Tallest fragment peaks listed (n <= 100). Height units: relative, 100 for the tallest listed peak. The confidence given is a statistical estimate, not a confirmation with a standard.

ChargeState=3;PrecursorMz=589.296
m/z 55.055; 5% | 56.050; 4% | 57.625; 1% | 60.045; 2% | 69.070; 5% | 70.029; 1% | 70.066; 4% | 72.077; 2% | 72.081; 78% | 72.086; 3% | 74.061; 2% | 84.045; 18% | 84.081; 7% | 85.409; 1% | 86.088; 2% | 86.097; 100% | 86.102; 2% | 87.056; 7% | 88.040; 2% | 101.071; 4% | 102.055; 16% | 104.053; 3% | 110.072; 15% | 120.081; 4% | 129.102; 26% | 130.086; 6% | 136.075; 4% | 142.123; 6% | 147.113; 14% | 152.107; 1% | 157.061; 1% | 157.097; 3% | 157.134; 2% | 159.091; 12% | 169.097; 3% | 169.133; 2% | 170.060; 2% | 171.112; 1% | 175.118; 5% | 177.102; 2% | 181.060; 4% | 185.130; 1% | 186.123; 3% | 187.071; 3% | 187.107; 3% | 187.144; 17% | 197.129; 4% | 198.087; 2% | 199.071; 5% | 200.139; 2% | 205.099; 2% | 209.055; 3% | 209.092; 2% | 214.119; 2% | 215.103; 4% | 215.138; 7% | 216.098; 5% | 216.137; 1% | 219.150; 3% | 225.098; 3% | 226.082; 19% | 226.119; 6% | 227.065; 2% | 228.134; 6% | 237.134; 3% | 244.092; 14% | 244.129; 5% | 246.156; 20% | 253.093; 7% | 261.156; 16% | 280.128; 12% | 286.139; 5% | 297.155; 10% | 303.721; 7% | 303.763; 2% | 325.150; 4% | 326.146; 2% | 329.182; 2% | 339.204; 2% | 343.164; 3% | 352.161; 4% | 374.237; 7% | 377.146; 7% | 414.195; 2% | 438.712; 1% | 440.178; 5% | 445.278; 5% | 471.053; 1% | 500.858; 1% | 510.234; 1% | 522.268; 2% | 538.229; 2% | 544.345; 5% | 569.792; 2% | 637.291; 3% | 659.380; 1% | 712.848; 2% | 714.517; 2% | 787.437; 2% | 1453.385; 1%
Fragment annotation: {"immonium V": 72.081, "y1²⁺": 74.061, "immonium E-H2O": 84.045, "immonium K-NH3": 84.081, "immonium L/I": 86.097, "immonium N": 87.056, "immonium D": 88.040, "a1": 102.055, "immonium H": 110.072, "y1-H2O": 129.102, "y1-NH3": 130.086, "y1": 147.113, "int(VG)": 157.097, "int(AL-CO)": 157.134, "int(AV)": 171.112, "int(AL)": 185.130, "int(NV-CO)": 186.123, "int(DA)": 187.071, "int(VD-CO)": 187.107, "int(LN-CO)": 200.139, "int(NV)": 214.119, "int(VD)": 215.103, "a2": 216.098, "int(DH-CO)": 225.098, "b2-H2O": 226.082, "b2-NH3": 227.065, "int(LN)": 228.134, "int(HV)": 237.134, "b2": 244.092, "y2-NH3": 244.129, "int(DH)": 253.093, "y2": 261.156, "int(VDA)": 286.139, "b3-H2O": 325.150, "b3": 343.164, "int(VDH)": 352.161, "y3": 374.237, "b4-H2O": 440.178, "y4": 445.278, "b10-NH3²⁺": 510.234, "y5": 544.345, "y11²⁺": 569.792, "y6": 659.380, "y8": 787.437}
Rank 1: ENVDAVDHVGADVALNK
Assignment confidence: 0.99
Alternative assignments: nothing close
Calculated monoisotopic mass: 1764.8642 Da; Share of listed intensity explained: 67%; Bonds covered: 10 of 16; Residues whose order the peaks leave open: E1-N2, D4-V6, D7-V9, G10-A11

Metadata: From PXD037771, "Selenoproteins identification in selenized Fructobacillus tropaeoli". Taxonomy: Fructobacillus tropaeoli. The study examines how the lactic acid bacterium Fructobacillus tropaeoli CRL 2034 makes selenoproteins. Cells were grown with 0 or 5 ppm selenium, and their cell-free extracts were separated by size-exclusion chromatography with selenium detection by ICP-MS. The main selenium peak was then digested and analysed by shotgun proteomics. Conditions of this sample: strain: CRL 2034; material: cell-free extract; medium: MRSf; time: 24 h growth; extract: size-exclusion chromatography selenium peak fraction, trypsin digest. Enzyme: trypsin. Spectra from Q Exactive HF, fragmentation method HCD.